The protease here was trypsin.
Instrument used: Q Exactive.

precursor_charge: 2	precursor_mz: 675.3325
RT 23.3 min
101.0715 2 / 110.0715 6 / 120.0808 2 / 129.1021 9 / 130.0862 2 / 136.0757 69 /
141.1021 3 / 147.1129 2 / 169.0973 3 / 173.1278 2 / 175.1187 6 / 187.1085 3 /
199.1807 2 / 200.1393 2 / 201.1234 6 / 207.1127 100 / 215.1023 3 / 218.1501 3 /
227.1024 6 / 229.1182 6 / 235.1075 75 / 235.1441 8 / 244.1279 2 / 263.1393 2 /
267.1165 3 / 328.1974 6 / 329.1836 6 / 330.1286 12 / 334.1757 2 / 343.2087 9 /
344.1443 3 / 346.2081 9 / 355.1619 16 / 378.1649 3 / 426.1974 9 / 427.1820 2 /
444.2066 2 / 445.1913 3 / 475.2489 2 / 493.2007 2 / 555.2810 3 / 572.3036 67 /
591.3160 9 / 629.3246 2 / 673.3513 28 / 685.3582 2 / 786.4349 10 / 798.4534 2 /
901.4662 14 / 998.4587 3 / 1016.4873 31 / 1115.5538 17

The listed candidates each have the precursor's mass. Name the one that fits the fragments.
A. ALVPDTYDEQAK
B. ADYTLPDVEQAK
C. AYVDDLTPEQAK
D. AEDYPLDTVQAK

C fits best.

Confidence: 99%
Fragment annotation: 207.11 [a2+] | 235.11 [b2+] | 136.08 [Imm-Y] | 572.30 [y5+] | 1016.49 [y9+] | 673.35 [y6+] | 1115.55 [y10+] | 355.16 [int(PEQ)] | 901.47 [y8+] | 330.13 [int(VDD)] | 786.43 [y7+] | 346.21 [y3+] | 129.10 [y1-H2O+] | 426.20 [int(PEQA)] | 235.14 [int(YV-CO)] | 229.12 [int(DL)] | 201.12 [y2-NH3+] | 329.18 [y3-NH3+] | 227.10 [int(PE)] | 328.20 [y3-H2O+] | 215.10 [int(VD)] | 555.28 [y5-NH3+] | 218.15 [y2+] | 344.14 [int(DDL)] | 378.16 [int(YVD)] | 187.11 [int(VD-CO)] | 445.19 [int(DDLT)] | 147.11 [y1+] | 101.07 [Imm-Q] | 200.14 [y2-H2O+] | 475.25 [y4+] | 334.18 [b3+] | 130.09 [y1-NH3+] | 263.14 [int(YV)]